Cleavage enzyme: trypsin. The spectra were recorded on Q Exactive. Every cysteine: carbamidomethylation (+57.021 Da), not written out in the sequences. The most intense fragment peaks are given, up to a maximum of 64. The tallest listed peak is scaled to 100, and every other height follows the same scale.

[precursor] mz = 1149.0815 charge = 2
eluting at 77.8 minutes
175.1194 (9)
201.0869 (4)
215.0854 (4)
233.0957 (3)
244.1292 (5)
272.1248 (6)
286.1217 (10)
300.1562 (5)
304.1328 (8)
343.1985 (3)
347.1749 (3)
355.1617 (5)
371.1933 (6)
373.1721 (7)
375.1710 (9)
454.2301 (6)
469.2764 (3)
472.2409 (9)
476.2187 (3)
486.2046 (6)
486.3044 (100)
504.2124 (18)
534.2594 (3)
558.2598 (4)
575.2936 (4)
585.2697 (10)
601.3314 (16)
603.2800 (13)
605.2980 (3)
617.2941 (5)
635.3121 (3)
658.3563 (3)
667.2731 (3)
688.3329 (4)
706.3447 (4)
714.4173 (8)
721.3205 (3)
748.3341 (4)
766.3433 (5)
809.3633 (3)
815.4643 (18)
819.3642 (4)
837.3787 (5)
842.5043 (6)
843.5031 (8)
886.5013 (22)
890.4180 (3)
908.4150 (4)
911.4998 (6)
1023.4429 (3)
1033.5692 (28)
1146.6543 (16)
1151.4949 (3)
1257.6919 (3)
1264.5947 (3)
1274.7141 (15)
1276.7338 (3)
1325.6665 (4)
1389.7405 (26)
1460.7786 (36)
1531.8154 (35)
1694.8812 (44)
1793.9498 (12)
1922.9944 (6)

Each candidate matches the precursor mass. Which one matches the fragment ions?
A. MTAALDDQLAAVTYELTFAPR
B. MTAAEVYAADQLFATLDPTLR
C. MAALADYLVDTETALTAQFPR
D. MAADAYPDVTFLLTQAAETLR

Option B, MTAAEVYAADQLFATLDPTLR. The b and y ions that match come to 8 for A, 25 for B, 1 for C and 1 for D.

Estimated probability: 0.99
Peaks accounted for: {"y1+": 175.1194, "int(AE)": 201.0869, "b2-H2O+": 215.0854, "b2+": 233.0957, "int(TAA)": 244.1292, "int(AAE)": 272.1248, "b3-H2O+": 286.1217, "int(AEV)": 300.1562, "b3+": 304.1328, "a4+": 347.1749, "int(AAEV)": 371.1933, "int(TAAE)": 373.1721, "b4+": 375.1710, "y4-NH3+": 469.2764, "a5+": 476.2187, "b5-H2O+": 486.2046, "y4+": 486.3044, "b5+": 504.2124, "a6+": 575.2936, "b6-H2O+": 585.2697, "y5+": 601.3314, "b6+": 603.2800, "y6+": 714.4173, "b7-H2O+": 748.3341, "b7+": 766.3433, "y7+": 815.4643, "b8+": 837.3787, "y8+": 886.5013, "b9-H2O+": 890.4180, "b9+": 908.4150, "b10+": 1023.4429, "y9+": 1033.5692, "y10+": 1146.6543, "y11-NH3+": 1257.6919, "b12+": 1264.5947, "y11+": 1274.7141, "y12+": 1389.7405, "y13+": 1460.7786, "y14+": 1531.8154, "y15+": 1694.8812, "y16+": 1793.9498, "y17+": 1922.9944}